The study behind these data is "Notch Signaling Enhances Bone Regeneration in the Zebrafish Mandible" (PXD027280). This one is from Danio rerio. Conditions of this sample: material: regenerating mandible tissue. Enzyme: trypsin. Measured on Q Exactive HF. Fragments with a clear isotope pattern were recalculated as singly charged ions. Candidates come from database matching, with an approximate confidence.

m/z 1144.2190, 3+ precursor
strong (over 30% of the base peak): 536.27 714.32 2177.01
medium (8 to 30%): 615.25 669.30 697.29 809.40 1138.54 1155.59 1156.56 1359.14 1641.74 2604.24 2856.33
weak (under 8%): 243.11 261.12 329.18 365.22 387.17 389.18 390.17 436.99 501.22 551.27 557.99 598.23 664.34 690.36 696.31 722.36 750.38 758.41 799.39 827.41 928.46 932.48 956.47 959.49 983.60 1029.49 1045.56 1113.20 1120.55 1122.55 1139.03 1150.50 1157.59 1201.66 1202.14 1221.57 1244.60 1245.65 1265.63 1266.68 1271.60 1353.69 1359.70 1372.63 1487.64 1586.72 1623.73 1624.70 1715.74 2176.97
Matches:
#1 (-17.03)-QFGANNVLTNLVPNLHEVDTDEAFSSVPYEK: 99%
Error: -0.4 ppm | Explained intensity: 74% | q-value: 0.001 | From protein: Leukotriene A(4) hydrolase (lta4h, Q6NUX4) | Protein's organism: Danio rerio | Observed mass: 3429.635 Da
Interpreted peaks:
m/z 536.27: y4
m/z 722.36: y6
m/z 809.40: y7
m/z 956.47: y8
m/z 1156.56: y10
m/z 1271.60: y11
m/z 1372.63: y12
m/z 1487.64: y13
m/z 1586.72: y14
m/z 1715.74: y15
m/z 2177.01: y19
m/z 1138.54: y20(2+)
m/z 2604.24: y23
m/z 1359.14: y24(2+)
m/z 387.17: b4
m/z 615.25: b6
m/z 714.32: b7
m/z 827.41: b8
m/z 928.46: b9
m/z 1155.59: b11
m/z 598.23: b6-NH3
m/z 696.31: b7-H2O
m/z 697.29: b7-NH3
m/z 243.11: int GAN
m/z 261.12: int PY
m/z 329.18: int LTN
m/z 390.17: int PYE
m/z 690.36: int PNLHEV